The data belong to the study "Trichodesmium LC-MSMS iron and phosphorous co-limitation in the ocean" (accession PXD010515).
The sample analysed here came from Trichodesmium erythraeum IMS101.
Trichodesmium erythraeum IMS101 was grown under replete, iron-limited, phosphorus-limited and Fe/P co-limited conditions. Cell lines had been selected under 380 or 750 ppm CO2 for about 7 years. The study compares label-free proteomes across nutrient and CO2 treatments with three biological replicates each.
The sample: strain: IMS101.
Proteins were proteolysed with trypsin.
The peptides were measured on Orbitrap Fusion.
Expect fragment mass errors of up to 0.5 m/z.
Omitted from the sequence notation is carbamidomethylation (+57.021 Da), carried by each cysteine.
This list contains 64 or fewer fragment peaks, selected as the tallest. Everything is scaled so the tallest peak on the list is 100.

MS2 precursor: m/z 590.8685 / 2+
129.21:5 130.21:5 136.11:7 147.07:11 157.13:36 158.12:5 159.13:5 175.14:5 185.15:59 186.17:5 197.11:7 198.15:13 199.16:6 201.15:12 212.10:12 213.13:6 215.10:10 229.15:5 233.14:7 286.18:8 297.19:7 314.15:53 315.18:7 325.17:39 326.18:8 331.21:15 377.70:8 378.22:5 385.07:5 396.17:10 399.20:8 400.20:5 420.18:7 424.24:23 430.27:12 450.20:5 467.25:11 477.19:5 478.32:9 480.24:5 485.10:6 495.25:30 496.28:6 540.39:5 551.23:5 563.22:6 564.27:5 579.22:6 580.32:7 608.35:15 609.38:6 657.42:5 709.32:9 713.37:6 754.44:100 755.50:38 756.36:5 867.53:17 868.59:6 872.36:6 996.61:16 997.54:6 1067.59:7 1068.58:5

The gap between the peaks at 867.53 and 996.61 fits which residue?
Measured gap 129.08 versus residue mass 129.04: a match to glutamate (E).

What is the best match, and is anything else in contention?
LAEIPNIVAIK 0.99

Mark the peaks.
754.44 y7
185.15 b2
314.15 b3
755.50 y7 isotope
157.13 a2
867.53 y8
996.61 y9
331.21 y3
430.27 y4
147.07 y1
377.70 y7++
399.20 a4
286.18 a3
1067.59 y10
868.59 y8 isotope
997.54 y9 isotope
657.42 y6
1068.58 y10 isotope

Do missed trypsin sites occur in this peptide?
Zero missed sites.